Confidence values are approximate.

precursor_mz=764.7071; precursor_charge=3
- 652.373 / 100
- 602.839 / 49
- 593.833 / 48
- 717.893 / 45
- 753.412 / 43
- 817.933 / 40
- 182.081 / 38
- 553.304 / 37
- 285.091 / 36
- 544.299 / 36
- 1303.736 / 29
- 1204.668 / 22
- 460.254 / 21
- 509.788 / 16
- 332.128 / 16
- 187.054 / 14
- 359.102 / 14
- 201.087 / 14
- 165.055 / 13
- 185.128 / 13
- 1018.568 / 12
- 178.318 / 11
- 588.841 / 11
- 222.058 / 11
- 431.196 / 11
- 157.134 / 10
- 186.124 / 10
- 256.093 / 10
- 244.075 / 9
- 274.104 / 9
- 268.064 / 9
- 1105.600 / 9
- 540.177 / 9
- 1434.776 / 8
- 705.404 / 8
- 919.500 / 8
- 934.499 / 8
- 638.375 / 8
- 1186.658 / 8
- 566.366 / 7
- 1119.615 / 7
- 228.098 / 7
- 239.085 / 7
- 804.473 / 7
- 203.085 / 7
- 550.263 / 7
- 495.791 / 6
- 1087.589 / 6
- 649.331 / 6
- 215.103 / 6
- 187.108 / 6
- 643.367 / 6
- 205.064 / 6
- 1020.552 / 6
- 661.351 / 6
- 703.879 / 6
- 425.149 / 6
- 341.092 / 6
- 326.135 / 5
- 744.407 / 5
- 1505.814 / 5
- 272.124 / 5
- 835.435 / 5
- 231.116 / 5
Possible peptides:
  LAGKPTHINVSVVM(ox)AEADGTCY (60%)
Peak assignments: 157.134 is a2; 182.081 is y1; 185.128 is b2; 285.091 is y2; 425.149 is y4-H2O; 540.177 is y5-H2O; 705.404 is b7

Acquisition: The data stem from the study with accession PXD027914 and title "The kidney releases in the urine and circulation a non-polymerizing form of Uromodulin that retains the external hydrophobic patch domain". Material from Homo sapiens was analysed. The sample: method: Orbitrap Fusion Lumos, trypsin digest, EThcD. Digestion: trypsin. The spectra were recorded with HCD fragmentation.